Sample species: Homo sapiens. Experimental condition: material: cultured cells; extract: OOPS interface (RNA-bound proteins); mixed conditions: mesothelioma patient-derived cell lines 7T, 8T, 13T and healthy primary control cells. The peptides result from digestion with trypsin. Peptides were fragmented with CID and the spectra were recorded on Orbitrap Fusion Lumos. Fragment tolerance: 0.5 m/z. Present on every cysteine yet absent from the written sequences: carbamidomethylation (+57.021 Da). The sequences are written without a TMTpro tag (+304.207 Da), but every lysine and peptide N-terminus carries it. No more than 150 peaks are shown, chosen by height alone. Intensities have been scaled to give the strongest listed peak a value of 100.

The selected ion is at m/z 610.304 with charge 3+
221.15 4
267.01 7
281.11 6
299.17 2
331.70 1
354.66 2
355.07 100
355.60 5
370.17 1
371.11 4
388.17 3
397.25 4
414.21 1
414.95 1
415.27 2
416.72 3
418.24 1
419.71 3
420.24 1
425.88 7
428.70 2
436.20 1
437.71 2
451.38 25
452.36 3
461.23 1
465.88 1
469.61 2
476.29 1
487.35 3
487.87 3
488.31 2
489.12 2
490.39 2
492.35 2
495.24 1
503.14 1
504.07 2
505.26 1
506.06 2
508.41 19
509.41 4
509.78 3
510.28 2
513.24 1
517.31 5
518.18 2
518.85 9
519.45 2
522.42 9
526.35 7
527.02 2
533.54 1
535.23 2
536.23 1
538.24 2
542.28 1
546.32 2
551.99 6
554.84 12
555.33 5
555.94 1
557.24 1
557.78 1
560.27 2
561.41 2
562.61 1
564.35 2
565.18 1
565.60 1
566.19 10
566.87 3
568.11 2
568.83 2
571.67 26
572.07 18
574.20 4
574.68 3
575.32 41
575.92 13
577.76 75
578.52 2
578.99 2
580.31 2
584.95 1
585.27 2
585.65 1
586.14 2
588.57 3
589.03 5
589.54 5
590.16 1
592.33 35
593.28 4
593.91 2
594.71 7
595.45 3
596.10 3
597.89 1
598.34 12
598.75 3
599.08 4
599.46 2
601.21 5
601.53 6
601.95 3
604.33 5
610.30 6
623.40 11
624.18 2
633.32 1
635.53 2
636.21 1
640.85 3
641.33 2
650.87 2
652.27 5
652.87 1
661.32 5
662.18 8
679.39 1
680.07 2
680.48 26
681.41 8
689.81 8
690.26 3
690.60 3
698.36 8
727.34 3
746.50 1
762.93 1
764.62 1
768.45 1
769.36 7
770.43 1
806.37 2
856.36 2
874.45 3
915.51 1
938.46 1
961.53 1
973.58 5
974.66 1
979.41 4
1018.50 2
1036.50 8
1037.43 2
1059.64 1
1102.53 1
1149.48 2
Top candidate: no confident match